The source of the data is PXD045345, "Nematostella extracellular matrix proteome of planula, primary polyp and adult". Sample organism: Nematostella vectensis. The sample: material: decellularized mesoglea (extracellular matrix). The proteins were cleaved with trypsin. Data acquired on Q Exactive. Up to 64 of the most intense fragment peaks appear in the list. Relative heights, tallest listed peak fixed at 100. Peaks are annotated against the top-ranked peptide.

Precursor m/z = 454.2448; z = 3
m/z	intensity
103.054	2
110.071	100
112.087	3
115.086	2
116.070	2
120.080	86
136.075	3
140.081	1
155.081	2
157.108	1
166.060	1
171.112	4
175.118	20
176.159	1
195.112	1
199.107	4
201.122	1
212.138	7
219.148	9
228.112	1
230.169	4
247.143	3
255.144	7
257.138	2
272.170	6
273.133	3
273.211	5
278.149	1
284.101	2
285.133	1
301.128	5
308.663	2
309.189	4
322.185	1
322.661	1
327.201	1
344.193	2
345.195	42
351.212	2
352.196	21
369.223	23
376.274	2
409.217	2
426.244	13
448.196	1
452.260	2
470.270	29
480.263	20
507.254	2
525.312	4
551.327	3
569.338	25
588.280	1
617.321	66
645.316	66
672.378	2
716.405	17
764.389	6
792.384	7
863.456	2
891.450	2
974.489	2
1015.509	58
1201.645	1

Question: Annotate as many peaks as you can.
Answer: 110.071: immonium H, 112.087: immonium R-17, 120.080: immonium F, 136.075: immonium Y, 157.108: y1-18, 171.112: internal TP-28, 175.118: y1, 195.112: internal PP, 199.107: internal TP, 201.122: internal VT, 219.148: internal FV-28, 230.169: whole tag, 247.143: internal FV, 255.144: y2-17, 257.138: internal HF-28, 272.170: y2, 273.133: internal YH-28, 285.133: internal HF, 301.128: internal YH, 345.195: b1, 351.212: y3-18, 352.196: y3-17, 369.223: y3, 448.196: internal YHF, 452.260: y4-18, 470.270: y4, 480.263: a2, 551.327: y5-18, 569.338: y5, 617.321: a3, 645.316: b3, 716.405: y6, 764.389: a4, 792.384: b4, 863.456: a5, 891.450: b5, 974.489: b6-18

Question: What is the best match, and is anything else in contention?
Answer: [TMT6plex]-DYHFVTPPR (0.99)

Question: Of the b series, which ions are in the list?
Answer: b1, b3, b4 and b5.

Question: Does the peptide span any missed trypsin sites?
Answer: No, none.

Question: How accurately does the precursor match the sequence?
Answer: -0.9 ppm, based on a calculated m/z of 454.2452.

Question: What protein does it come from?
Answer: EGF-like domain-containing protein (NEMVEDRAFT_v1g213913, A7SKZ9), residues 1364 to 1372.